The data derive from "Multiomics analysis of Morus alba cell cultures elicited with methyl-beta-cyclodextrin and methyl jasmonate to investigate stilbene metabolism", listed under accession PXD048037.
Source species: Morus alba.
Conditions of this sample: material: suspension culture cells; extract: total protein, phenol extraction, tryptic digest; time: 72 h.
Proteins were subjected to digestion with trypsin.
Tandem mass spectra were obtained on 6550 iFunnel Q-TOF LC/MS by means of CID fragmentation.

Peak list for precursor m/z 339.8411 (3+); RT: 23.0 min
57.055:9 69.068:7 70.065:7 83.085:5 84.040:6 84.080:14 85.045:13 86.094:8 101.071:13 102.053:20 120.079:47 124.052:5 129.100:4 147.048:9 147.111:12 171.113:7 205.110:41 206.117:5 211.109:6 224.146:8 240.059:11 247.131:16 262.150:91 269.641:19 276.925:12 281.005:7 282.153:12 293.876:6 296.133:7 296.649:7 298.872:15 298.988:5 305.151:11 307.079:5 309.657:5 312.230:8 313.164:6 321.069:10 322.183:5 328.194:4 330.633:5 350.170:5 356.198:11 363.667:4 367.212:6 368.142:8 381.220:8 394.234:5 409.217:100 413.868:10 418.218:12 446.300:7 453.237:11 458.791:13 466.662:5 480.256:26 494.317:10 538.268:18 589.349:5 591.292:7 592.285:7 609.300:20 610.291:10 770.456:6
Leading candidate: SHAIEAFSR
Match confidence: 90%
Formula: C44H68N14O14; Theoretical neutral mass: 1016.5039 Da; Precursor mass error: -2.4 ppm; Matched intensity: 49%; Backbone bonds with an ion: 5 of 8; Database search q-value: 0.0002; Precursor neutral mass: 1016.501 Da; Order not shown by the fragments: S1-A3, S8-R9
Peak annotations: 86.094 is imm L/I, 102.053 is imm E, 120.079 is imm F, 205.110 is b4^2, 262.150 is y2, 296.133 is b3, 305.151 is b6^2, 381.220 is a4, 409.217 is b4, 480.256 is y4, 538.268 is b5, 591.292 is b6-H2O, 609.300 is b6